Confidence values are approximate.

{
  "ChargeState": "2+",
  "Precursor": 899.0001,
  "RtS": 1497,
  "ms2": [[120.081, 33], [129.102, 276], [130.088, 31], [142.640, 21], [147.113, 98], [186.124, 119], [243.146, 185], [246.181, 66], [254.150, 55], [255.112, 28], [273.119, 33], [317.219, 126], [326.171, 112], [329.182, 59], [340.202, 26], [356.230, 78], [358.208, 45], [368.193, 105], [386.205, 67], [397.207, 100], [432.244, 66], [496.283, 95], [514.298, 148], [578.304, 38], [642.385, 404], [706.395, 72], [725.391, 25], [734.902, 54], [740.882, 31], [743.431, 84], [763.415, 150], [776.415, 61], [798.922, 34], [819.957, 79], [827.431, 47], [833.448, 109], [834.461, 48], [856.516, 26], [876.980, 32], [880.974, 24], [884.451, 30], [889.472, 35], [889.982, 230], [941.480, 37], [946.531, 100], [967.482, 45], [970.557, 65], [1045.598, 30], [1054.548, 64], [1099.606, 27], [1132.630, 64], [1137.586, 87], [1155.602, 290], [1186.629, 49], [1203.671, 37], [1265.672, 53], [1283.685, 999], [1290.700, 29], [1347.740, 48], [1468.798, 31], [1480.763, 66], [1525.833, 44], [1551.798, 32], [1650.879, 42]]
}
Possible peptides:
* GTIGGKPSENLTPLDAVK	highly likely, 90%
Molecular formula: C78H133N21O27; Protein match: Phosphoglucosamine mutase (Celly_2816, F0RBI3); Protein's organism: Cellulophaga lytica; Residues the ladder does not order: G1-T2, P13-L14
Marked peaks: y1 +K (147.11), y2 +V (246.18), y3 +A (317.22), y4 +D (432.24), y6 +PL (642.39), y7 +T (743.43), y8 +L (856.52), y9 +N (970.56), y10 +E (1099.61), y11 +S (1186.63), y12 +P (1283.69), y13^2+ +K (706.40), y14 +G (1468.80), y14^2+ (734.90), y15 +G (1525.83), y15^2+ (763.42), y16^2+ +I (819.96), b4 (329.18), b5 +G (386.21), b6 +K (514.30), b9 +PSE (827.43), b10 +N (941.48), b11 +L (1054.55), b12 +T (1155.60), b12^2+ (578.30), b15 +PLD (1480.76), b15^2+ (740.88), b16 +A (1551.80), b16^2+ (776.42), b17 +V (1650.88), y1-18 (129.10), y1-17 (130.09), y12-18 (1265.67), b3-18 (254.15), b5-18 (368.19), b6-18 (496.28), b12-18 (1137.59), b14-18 (1347.74), a5 (358.21), prec-18^2+ (889.98), int(GK) (186.12), int(GGK) (243.15), int(PLD) (326.17), int(IGGK) (356.23), int(PLDA) (397.21)
Likely interfering peptide: EAFTGSASVIGSSDLAKR, charge 2, m/z 898.47; its peaks: y8 (833.45), y9 (946.53), y10 (1045.60), y11 (1132.63), y12 (1203.67), y13 (1290.70)

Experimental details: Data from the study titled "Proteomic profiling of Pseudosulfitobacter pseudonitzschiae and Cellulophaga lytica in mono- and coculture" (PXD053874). Species listed for the study: Cellulophaga lytica and Pseudosulfitobacter pseudonitzschiae. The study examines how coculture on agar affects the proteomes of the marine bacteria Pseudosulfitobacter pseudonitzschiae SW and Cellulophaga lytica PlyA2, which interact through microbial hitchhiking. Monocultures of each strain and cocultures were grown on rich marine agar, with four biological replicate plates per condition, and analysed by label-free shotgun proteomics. The sample: material: cells from agar colonies; medium: RMAR agar (1.2% agar). The proteins underwent trypsin digestion. The spectra come from Orbitrap Exploris 480, and fragmentation was by HCD.